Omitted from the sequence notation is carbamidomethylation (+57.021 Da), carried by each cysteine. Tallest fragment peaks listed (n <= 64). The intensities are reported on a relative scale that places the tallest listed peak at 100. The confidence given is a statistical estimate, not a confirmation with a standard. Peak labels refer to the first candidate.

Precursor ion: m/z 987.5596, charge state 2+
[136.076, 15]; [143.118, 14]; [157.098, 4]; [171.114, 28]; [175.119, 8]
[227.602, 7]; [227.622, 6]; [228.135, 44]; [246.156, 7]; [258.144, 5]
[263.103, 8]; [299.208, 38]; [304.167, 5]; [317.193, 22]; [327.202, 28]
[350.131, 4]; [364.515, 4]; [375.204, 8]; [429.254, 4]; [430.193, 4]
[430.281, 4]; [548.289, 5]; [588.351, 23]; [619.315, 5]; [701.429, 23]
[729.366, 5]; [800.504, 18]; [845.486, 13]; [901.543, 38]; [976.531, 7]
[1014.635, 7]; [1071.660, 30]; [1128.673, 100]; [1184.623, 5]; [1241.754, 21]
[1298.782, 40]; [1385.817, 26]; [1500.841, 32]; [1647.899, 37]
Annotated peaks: y_12+ at 1128.673, b_3+ at 228.135, y_14+ at 1298.782, y_9+ at 901.543, a_4+ at 299.208, y_17+ at 1647.899, y_16+ at 1500.841, y_11+ at 1071.660, b_4+ at 327.202, b_2+ at 171.114, y_15+ at 1385.817, y_7+ at 701.429, y_6+ at 588.351, y_3+ at 317.193, y_13+ at 1241.754, y_8+ at 800.504, a_2+ at 143.118, int. FD at 263.103, y_1+ at 175.119, y_10+ at 1014.635, y_2+ at 246.156, int. GVF at 304.167, int. SGL at 258.144, y_4+ at 430.281, int. VG at 157.098
Possible peptides:
#1 AVGVFDSGLGGLTVLSAIAAR (99%)
Mods: none
Elemental formula: C88H148N24O27
Theoretical neutral mass: 1973.0946 Da
Precursor error: +5.1 ppm
Backbone bonds with an ion: 18 of 20
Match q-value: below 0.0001
Protein match: Glutamate racemase (murI, A1B945)
Location: 2-22
Protein's organism: Paracoccus denitrificans

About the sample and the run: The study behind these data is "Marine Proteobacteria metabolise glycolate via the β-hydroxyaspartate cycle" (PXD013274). The sample originates from Paracoccus denitrificans PD1222. Proteolysis: trypsin. The peptides were measured on Q Exactive.